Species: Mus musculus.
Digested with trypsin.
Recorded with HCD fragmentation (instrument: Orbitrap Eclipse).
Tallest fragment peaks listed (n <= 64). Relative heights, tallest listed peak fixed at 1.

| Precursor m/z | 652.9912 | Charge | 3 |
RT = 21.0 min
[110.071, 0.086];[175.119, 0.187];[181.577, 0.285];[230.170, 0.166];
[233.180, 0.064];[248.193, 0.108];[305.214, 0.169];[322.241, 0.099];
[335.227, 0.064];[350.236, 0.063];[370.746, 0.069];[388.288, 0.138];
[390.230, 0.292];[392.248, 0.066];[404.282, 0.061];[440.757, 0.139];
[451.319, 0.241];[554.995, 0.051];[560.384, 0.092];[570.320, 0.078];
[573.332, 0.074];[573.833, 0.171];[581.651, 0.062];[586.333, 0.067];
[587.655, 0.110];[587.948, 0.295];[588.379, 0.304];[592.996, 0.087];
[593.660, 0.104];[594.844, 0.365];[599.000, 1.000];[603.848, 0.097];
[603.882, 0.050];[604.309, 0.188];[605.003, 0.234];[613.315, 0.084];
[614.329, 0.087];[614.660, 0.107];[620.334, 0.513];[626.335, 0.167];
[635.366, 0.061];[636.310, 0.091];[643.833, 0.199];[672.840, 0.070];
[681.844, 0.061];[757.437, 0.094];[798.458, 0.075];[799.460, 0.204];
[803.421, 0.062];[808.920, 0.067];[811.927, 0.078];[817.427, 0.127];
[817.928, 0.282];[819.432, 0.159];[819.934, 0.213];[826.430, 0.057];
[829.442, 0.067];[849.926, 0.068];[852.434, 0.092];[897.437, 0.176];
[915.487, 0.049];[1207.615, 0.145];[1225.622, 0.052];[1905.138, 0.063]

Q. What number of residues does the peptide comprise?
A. 10 residues long.

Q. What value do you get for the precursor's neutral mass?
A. M = (m/z − 1.00728) × 3 = 1955.952 Da.

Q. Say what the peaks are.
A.
y1 +K(+304.21): 451.319
y2 +H: 588.379
b1 +(+304.21)-V: 404.282
b2 +R: 560.384
y5-64: 915.487
b5-98^2: 440.757
b8-98^2: 636.310
precursor-98^3: 620.334
immonium H: 110.071
whole tag: 305.214

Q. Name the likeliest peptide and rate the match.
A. (+304.21)-VRHNS(+79.97)M(+15.99)EDHK(+304.21) 99%

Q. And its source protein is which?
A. Intraflagellar transport protein 140 homolog (Ift140, E9PY46), residues 1441 to 1450; it is shared, with other genes numbering 1.

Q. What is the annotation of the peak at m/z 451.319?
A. The ion at m/z 451.319 is y1, corresponding to the last residue (K), charge 1+.